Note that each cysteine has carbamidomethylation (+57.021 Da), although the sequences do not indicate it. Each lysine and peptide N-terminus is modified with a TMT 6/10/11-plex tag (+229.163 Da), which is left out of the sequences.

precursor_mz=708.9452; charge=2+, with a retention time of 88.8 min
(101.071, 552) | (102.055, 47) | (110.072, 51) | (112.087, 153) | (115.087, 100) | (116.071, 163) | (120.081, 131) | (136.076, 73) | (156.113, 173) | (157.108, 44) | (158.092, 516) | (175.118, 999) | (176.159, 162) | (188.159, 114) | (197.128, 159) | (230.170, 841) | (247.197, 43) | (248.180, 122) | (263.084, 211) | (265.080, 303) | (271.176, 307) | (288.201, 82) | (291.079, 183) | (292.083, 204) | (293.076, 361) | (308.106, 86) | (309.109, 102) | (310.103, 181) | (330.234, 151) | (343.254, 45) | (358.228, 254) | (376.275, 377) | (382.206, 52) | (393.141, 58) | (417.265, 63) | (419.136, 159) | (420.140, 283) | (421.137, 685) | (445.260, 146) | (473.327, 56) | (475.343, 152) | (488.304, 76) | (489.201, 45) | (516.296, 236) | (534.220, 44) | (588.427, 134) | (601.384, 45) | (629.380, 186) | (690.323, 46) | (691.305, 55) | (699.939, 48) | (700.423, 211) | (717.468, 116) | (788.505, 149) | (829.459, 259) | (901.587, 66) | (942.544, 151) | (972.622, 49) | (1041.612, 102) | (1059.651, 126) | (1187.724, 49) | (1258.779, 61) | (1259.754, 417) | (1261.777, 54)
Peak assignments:
376.275 → y1 +K
475.343 → y2 +V
588.427 → y3 +L
717.468 → y4 +E
788.505 → y5 +A
901.587 → y6 +L
972.622 → y7 +A
1059.651 → y8 +S
358.228 → b1 +Q
445.260 → b2 +S
516.296 → b3 +A
629.380 → b4 +L
700.423 → b5 +A
829.459 → b6 +E
942.544 → b7 +L
1041.612 → b8 +V
330.234 → a1
417.265 → a2
488.304 → a3
601.384 → a4
699.939 → p-H2O^2
101.071 → Q immonium
102.055 → E immonium
230.170 → tag ion
Possible identities:
1. QSALAELVK (0.99)
Modifications: only the fixed ones; Formula: C58[13C]8H115N13[15N]2O18; Precursor mass error: +0.3 ppm; Intensity explained: 39%; Bond coverage: 8 of 8; Protein: Albumin (ALB, P35747); Measured neutral mass: 1415.876 Da; Order not fixed by the main ion series: none

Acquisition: Species sampled: Equus caballus. Conditions of this sample: material: saliva; mixed conditions: acute abdominal disease and healthy horses with pooled internal standard. Cleaved with trypsin. Data were collected on Q Exactive Plus.